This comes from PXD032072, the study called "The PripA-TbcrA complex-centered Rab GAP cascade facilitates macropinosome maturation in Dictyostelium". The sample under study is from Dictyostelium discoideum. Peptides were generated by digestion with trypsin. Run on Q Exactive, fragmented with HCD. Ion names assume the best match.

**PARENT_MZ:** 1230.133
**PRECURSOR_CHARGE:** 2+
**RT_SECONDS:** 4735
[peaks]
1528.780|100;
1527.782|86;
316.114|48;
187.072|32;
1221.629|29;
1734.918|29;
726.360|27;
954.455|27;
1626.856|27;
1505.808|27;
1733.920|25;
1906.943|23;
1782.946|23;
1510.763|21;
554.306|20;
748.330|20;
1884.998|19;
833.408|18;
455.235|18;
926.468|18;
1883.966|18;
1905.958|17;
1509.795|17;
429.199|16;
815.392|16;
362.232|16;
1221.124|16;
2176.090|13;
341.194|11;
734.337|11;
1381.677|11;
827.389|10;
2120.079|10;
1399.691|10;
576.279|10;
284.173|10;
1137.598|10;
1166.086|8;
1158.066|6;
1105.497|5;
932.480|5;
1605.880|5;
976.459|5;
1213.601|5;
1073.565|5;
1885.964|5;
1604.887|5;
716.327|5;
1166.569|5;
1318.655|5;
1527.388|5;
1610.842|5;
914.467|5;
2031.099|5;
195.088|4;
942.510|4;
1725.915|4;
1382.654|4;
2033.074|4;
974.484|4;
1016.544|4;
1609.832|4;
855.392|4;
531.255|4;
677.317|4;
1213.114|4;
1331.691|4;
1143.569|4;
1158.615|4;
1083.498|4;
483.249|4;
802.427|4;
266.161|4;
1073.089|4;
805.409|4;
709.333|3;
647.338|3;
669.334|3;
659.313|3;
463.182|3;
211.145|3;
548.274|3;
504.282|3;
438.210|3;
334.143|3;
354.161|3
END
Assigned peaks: y2 +HK (284.173) | y3 +G (341.194) | y4 +N (455.235) | y5 +V (554.306) | y6 +D (669.334) | y7 +G (726.360) | y9 +LD (954.455) | y10 +E(na) (1105.497) | y14 (1527.782) | y15 +V (1626.856) | y16 +V (1725.915) | y17 +G (1782.946) | y18 +T (1883.966) | y18^2 (942.510) | b2 +GE (187.072) | b3 +E (316.114) | b4 +L (429.199) | b6 +FT (677.317) | b7 +G (734.337) | b8 +V (833.408) | b9 +V (932.480) | b14 (1505.808) | b16 +LD (1733.920) | b18 +GD (1905.958) | b21 +VNG (2176.090) | y2-H2O (266.161) | y4-NH3 (438.210) | y7-NH3 (709.333) | y14-H2O (1509.795) | y14-NH3 (1510.763) | y15-NH3 (1609.832) | y15-NH3^2 (805.409) | b7-H2O (716.327) | b8-H2O (815.392) | b9-H2O (914.467) | prec-H2O^2 (1221.124) | prec-NH3^2 (1221.629) | GH internal (195.088) | PI internal (211.145) | y14 13C (1528.780) | y15-NH3 13C (1610.842) | b16 13C (1734.918)
Match: GEELFTGVVPILVELDGDVNGHK and a sodium ion in place of a proton (+21.982 Da), position not fixed by the fragments
Chance of being right: 0.90
Source protein: Green fluorescent protein (GFP, P42212)
Organism: Aequorea victoria